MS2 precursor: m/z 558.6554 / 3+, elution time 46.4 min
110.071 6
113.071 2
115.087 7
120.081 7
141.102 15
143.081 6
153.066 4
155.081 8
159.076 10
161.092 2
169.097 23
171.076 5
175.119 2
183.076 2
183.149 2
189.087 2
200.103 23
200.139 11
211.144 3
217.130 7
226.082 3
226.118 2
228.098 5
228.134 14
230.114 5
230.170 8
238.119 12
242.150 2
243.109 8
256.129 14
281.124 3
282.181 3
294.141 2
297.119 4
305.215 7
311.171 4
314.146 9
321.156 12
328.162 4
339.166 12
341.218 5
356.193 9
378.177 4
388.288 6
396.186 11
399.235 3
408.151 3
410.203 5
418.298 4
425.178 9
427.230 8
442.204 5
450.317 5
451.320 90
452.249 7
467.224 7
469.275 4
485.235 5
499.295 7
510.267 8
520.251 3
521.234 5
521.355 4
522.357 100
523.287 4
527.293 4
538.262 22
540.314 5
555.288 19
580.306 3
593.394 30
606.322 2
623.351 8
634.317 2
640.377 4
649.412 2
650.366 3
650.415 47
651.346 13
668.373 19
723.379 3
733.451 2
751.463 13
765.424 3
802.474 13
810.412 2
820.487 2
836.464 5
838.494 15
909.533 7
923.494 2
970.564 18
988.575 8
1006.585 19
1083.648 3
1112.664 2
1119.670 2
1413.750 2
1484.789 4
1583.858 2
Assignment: GAAQNIIPASTGAAK[TMTpro] (confidence 99%)
Chemical formula: C66[13C]7H125N19[15N]2O23; Theoretical neutral mass: 1672.9433 Da; Cleavages seen: 12 of 14; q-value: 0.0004
Fragment ions:
522.357  y2
451.320  y1
650.415  y4
593.394  y3
169.097  internal-PA
200.103  b3
538.262  b6-NH3
1006.585  y8
668.373  b7
555.288  b6
141.102  internal-PA-CO
838.494  y6
228.134  internal-NI
256.129  internal-PAS
651.346  b7-NH3
751.463  y5
238.119  internal-PAS-H2O
200.139  internal-NI-CO
159.076  internal-AS
425.178  b5-NH3
314.146  internal-AQN
356.193  internal-QNI
988.575  y8-H2O
427.230  internal-AQNI
243.109  internal-QN
305.215  whole tag
909.533  y7
115.087  internal-AA-CO
143.081  internal-AA
341.218  internal-NII
442.204  b5
836.464  b9
230.114  internal-TGA
485.235  internal-PASTGA
171.076  internal-ST-H2O
328.162  b4
640.377  a7
469.275  internal-QNII
527.293  a6
765.424  b8
211.144  internal-IP
282.181  internal-IPA
650.366  b7-H2O
1119.670  y9
820.487  y6-H2O
161.092  internal-ST-CO
183.149  internal-IP-CO
189.087  internal-ST
923.494  b10
733.451  y5-H2O

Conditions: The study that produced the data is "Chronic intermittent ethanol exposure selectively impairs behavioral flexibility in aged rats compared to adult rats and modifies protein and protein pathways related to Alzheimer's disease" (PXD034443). The specimen is from Rattus norvegicus. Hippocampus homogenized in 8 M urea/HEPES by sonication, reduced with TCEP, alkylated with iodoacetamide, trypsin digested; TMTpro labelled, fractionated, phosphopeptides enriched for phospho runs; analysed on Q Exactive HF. Proteolysis: trypsin. What were the spectra measured on? Q Exactive HF.